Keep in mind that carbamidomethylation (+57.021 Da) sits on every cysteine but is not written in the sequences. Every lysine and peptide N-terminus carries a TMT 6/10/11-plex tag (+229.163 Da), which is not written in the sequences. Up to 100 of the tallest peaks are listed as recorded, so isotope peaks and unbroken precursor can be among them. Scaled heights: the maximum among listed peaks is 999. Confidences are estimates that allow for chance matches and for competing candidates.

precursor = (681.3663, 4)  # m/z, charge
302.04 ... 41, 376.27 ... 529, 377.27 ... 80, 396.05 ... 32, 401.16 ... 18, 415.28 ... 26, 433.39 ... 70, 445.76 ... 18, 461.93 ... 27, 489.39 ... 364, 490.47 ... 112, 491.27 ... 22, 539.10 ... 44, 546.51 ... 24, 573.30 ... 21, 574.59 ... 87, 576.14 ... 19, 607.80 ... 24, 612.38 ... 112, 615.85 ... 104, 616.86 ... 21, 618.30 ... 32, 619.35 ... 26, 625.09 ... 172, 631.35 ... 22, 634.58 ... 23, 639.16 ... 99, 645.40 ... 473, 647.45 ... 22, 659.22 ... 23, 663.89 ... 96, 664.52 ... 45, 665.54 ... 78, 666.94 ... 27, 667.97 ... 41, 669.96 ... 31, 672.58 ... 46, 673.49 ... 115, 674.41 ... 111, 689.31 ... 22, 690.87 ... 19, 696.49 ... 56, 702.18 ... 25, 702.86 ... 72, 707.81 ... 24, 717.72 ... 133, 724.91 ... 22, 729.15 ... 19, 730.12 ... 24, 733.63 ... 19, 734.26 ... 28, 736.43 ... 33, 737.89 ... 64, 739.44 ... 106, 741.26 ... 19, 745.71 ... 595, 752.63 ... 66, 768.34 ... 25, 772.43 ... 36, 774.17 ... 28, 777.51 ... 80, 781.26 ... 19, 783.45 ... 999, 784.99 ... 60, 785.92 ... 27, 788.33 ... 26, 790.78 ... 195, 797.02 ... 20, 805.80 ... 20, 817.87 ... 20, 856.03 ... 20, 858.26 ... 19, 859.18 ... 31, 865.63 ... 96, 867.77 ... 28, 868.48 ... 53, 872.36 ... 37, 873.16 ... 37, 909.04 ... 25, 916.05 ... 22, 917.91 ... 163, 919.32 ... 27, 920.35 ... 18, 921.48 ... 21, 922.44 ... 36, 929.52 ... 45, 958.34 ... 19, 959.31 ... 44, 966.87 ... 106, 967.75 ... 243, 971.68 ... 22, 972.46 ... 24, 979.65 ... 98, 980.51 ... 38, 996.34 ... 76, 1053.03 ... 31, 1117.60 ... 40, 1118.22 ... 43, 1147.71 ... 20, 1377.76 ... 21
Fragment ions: 376.27 -> y1, 377.27 -> y1 13C, 489.39 -> y2, 490.47 -> y2 13C, 574.59 -> b9^2+, 625.09 -> b10^2+, 645.40 -> y10^2+, 717.72 -> b12^2+, 752.63 -> b4, 790.78 -> y5, 865.63 -> b5, 917.91 -> b16^2+, 966.87 -> b17^2+, 979.65 -> b7, 980.51 -> b7 13C, 1147.71 -> b9
Hits:
  IMMFIGGPATQGPGM(ox)VVGDELK (very high)
Modified residues: oxidation on M15 | Molecular formula: C115[13C]8H202N26[15N]2O34S3 | Intensity explained: 36% | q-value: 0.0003 | Residues whose order the peaks leave open: I1-F4, P8-A9, Q11-G12, P13-V16, G18-E20

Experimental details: This sample is of Homo sapiens origin. Sample details: material: cell line lysate. Digestion was done with trypsin. Fragmentation by CID; spectra measured on Orbitrap Fusion. MS2 resolution: low (0.5 m/z tolerance).